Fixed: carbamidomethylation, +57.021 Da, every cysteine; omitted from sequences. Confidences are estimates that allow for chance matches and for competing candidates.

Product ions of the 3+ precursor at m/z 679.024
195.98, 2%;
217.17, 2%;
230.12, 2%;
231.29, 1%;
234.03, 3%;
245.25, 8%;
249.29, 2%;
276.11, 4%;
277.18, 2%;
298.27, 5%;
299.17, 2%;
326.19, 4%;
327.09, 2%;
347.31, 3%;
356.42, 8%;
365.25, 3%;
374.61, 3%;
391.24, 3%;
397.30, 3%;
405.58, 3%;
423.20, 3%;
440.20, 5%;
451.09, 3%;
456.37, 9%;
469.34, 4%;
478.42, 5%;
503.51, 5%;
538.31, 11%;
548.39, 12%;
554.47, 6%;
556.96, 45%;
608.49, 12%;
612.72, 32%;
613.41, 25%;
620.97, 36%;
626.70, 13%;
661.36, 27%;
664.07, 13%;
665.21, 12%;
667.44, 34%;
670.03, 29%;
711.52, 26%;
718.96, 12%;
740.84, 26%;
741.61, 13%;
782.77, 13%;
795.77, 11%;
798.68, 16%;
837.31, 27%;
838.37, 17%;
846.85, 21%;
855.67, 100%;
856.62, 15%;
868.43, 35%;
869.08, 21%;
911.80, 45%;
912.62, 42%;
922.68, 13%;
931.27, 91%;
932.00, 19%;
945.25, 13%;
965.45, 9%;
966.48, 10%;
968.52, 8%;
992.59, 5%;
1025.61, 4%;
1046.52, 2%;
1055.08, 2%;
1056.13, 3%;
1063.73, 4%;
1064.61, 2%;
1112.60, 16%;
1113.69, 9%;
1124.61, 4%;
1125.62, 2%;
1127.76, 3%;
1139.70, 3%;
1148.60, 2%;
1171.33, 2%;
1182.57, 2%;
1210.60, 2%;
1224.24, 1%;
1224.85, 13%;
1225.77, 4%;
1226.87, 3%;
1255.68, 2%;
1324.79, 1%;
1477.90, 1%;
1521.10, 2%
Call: [+26.0157]-WLNDGAKPTDTVHNILSK (0.85)
From protein: Small ribosomal subunit protein bS16 (rpsP, A6QGD8); Species: Staphylococcus aureus; Precursor neutral mass: 2034.050 Da
Peaks accounted for: 298.27 = a2, 326.19 = b2, 347.31 = y3, 356.42 = y6^2, 456.37 = y8^2, 538.31 = b4-NH3, 612.72 = b5 or y11^2, 711.52 = y6, 798.68 = y15^2, 846.85 = y16-H2O^2, 855.67 = y16^2, 911.80 = y8, 945.25 = b17^2, 1124.61 = b10, 1125.62 = b10 iso1, 1127.76 = y10, 1224.85 = y11, 1324.79 = b12

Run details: Taxon: Staphylococcus aureus subsp. aureus str. Newman. Sample details: strain: Newman; material: cells; medium: chemically defined medium without methionine; treatment: methionine addition after methionine deprivation; dose: 10 mM methionine. Enzyme: trypsin. Fragment masses are of low resolution, good to about 0.5 m/z.